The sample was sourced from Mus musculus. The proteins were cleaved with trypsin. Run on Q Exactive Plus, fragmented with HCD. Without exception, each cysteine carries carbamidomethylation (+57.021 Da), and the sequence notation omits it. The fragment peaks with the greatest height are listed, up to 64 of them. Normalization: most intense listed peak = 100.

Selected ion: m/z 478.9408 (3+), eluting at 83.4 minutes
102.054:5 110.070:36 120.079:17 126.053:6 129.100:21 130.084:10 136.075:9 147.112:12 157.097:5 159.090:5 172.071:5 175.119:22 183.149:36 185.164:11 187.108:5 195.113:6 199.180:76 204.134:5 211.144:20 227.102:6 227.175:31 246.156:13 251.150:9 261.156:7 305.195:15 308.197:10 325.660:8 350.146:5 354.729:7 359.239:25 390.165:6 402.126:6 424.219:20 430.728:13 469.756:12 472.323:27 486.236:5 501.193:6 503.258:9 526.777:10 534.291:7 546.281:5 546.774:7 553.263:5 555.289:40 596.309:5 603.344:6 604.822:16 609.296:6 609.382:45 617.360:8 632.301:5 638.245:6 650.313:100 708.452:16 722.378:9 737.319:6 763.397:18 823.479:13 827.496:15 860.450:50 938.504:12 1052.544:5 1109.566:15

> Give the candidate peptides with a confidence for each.
LLVGNDDVHIIAR
Confidence: confident

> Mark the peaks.
- immonium H, 110.070
- internal VG-CO, 129.100
- internal VG, 157.097
- internal GN, 172.071
- y1, 175.119
- a2, 199.180
- b2, 227.175
- y2, 246.156
- internal HI, 251.150
- y5²⁺, 305.195
- y6²⁺, 354.729
- y3, 359.239
- internal GNDD, 402.126
- y8²⁺, 469.756
- y4, 472.323
- y9²⁺, 526.777
- y10-H2O²⁺, 546.281
- y10-NH3²⁺, 546.774
- y10²⁺, 555.289
- y11-NH3²⁺, 596.309
- y11²⁺, 604.822
- y5, 609.382
- y6, 708.452
- y7, 823.479
- y8, 938.504
- y9, 1052.544
- y10, 1109.566

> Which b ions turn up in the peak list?
b2.